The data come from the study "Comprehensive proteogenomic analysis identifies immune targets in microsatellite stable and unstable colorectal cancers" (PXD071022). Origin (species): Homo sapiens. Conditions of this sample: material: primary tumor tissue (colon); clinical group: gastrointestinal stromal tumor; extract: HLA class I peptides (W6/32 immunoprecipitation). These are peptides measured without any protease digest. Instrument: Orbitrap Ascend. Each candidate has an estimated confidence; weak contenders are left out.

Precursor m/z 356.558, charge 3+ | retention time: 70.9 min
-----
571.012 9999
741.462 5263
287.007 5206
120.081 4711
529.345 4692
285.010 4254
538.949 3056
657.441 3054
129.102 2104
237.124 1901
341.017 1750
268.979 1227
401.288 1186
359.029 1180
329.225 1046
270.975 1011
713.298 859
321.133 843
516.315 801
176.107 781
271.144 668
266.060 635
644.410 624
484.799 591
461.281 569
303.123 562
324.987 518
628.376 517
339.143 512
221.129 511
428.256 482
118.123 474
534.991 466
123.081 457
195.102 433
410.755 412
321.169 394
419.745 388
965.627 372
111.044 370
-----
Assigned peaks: 401.288 is y3 +LRI, 516.315 is y4 +D, 644.410 is y5 +K, 741.462 is y6 +P, 428.256 is y7 2+ +N, 484.799 is y8 2+ +I, 419.745 is y7-NH3 2+
Candidates, best first:
  VINPKDLRI | 90%
Mods: none | Chemical formula: C48H86N14O13 | Calculated mass: 1066.6499 Da | Matched intensity: 14% | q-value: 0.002 | Organism: Homo sapiens